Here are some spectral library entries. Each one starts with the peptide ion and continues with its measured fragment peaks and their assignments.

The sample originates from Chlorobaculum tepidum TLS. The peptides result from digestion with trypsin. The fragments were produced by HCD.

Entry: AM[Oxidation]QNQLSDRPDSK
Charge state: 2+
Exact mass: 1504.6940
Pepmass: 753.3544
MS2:
202.0531|33
205.9329|11
216.1351|13 <y2-H2O>
219.0798|34 <b2>
226.0823|20
234.1448|100 <y2>
236.1056|12
243.1089|24 <internal-QN>
246.5921|12
259.6062|12
283.1405|18 <b3-CH4SO>
347.1391|19 <b3>
354.1410|19
356.1924|14 <internal-NQL>
371.1679|23 <internal-QNQ>
446.2239|40 <y4>
474.2321|16
571.2479|24
602.3273|68 <y5>
626.8010|17
635.3119|25 <y11-H2O++>
635.8048|27 <y11-NH3++>
644.3182|20 <y11++>
673.5109|16
676.2904|17
684.3336|13
710.3349|14
712.8423|28
717.3485|21 <y6>
721.3558|98 <prec-CH4SO++>
804.3848|85 <y7>
899.4629|18 <y8-H2O>
909.4199|13
917.4659|94 <y8>
926.4345|20
987.9001|15
1027.5188|15 <y9-H2O>
1028.5010|29 <y9-NH3>
1045.5299|41 <y9>
1142.5391|28 <y10-NH3>
1159.5658|94 <y10>
1208.5623|36 <b11-CH4SO>
1270.6011|34 <y11-NH3>
1272.5599|30 <b11>
1287.6278|87 <y11>
Conf.: confident, 99%

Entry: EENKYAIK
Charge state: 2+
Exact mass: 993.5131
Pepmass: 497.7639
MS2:
183.0764|11
185.1285|12 <internal-AI>
187.0712|28
187.1440|11
195.0759|7
213.0872|14
215.1388|22
216.0984|9
216.1333|12
226.1183|29
231.0975|40 <a2>
234.1445|29
235.1078|11 <internal-YA>
241.0815|19 <b2-H2O>
243.1449|13 <internal-NK>
244.1287|9
258.1441|14
259.0921|13 <b2>
260.1965|40 <y2>
272.1039|8
276.1556|13
304.1623|9
311.1710|9
331.2340|33 <y3>
333.1205|12
333.2126|16
355.1613|15
363.2034|10 <internal-KYA>
368.7219|13 <y6++>
386.1474|9
424.2355|9 <y7-H2O++>
466.1915|16
477.2468|17 <internal-NKYA>
480.2439|11
483.2196|17 <b4-H2O>
488.7587|100 <prec-H2O++>
494.2975|47 <y4>
504.2848|13
506.7160|16
515.7186|19
522.1285|10
531.1917|10
590.3278|15
601.2587|12
608.2681|40
622.3934|26 <y5>
628.2723|19
646.2834|34 <b5-H2O>
660.3277|12
661.2948|41
689.3270|16
704.3940|16
717.3214|58 <b6-H2O>
735.3306|22 <b6>
736.4362|46 <y6>
743.3632|15
745.3714|18
795.0358|9
802.4133|14
808.3604|12
809.3688|24
813.3893|8
939.1195|9
Conf.: confident, 99%